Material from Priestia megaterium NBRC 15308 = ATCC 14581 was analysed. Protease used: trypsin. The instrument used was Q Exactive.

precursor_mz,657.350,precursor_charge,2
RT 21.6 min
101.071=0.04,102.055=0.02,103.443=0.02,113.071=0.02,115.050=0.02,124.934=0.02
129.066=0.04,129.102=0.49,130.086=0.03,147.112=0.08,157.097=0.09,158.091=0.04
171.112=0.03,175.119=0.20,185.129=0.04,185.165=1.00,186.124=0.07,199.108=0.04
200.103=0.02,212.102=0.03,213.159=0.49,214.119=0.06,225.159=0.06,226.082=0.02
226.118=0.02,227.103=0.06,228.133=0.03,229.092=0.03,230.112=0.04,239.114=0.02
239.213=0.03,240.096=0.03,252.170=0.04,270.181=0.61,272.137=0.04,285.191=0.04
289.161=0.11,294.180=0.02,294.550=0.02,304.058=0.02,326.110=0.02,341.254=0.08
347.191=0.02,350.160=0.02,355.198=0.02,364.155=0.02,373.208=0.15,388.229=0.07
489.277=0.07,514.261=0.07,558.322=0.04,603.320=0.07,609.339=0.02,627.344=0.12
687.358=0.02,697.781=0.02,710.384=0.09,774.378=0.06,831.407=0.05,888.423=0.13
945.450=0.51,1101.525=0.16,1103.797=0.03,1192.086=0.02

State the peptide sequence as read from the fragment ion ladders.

The precursor sits at m/z 657.350 with charge 2+, so the neutral mass is 1312.685 Da.

y series (read from the C-terminus; start 19.018, water plus a proton):
y1 175.119: +156.101 = R
y2 289.161: +114.042 = N
y3 388.229: +99.068 = V
y4 489.277: +101.048 = T
y5 603.320: +114.043 = N
y7 774.378: +171.058 = a gap that could be G + N
y8 831.407: +57.029 = G
y9 888.423: +57.016 = G
y10 945.450: +57.027 = G
y12 1101.525: +156.075 = a gap that could be G + V
Beyond the last y ion, up to the whole peptide (MH+): 212.17 = a gap that could be L/I + V

From a start of one proton (1.007), the b ions read from the N-terminal end:
b2 213.159: +212.152 = a gap that could be L/I + V
b3 270.181: +57.022 = G

Between the cleavages of b 270.181 and y 945.450, by the precursor mass: 99.07 = V

The steps fix [gap 212.152]GVGGG[gap 171.058]NTVNR, where a mass stands for residues that they leave open.

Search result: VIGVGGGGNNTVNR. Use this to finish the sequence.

212.152: VI, 212.152 by calculation
171.058: GN, 171.064 by calculation
Whole peptide: calculated 1312.685 Da, measured 1312.685.

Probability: 99%
Assignments: 175.119 (y1), 289.161 (y2), 388.229 (y3), 489.277 (y4), 603.320 (y5), 774.378 (y7), 831.407 (y8), 888.423 (y9), 945.450 (y10), 1101.525 (y12), 213.159 (b2), 270.181 (b3), 158.091 (y1-17), 272.137 (y2-17), 252.170 (b3-18), 185.165 (a2), 115.050 (int(GG)), 129.102 (int(GV-28)), 157.097 (int(GV)), 171.112 (int(IG)), 186.124 (int(VN-28)), 214.119 (int(VN)), 229.092 (int(NN))